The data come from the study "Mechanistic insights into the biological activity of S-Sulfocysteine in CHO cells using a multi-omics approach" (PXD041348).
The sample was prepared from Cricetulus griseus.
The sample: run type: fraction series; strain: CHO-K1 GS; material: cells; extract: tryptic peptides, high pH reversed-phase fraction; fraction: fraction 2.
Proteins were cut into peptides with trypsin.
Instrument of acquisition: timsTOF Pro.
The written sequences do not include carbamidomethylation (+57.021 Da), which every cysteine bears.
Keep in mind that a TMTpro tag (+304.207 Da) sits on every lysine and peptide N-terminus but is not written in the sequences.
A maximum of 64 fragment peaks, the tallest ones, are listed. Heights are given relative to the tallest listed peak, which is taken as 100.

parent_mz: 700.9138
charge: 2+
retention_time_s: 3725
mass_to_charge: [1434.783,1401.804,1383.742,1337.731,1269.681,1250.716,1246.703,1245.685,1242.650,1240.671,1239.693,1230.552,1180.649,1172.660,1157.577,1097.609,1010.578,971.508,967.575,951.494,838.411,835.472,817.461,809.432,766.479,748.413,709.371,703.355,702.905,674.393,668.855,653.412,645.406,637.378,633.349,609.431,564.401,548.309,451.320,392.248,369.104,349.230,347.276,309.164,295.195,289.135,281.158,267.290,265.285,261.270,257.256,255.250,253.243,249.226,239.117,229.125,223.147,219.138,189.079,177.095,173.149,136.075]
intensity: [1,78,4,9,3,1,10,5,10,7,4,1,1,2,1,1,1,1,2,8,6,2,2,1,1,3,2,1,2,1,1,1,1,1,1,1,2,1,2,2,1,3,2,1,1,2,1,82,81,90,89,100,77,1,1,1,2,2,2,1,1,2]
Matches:
* ENSITTK (85%)
Modified residues: only the fixed ones
Molecular formula: C48[13C]14H107N11[15N]4O20
Monoisotopic mass: 1399.8168 Da
Backbone bonds with an ion: 4 of 6
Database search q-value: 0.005
Measured neutral mass: 1399.813 Da
Ion assignments: y_1 (451.320), y_3 (653.412), y_6 (967.575), b_2 (548.309), b_4 (748.413)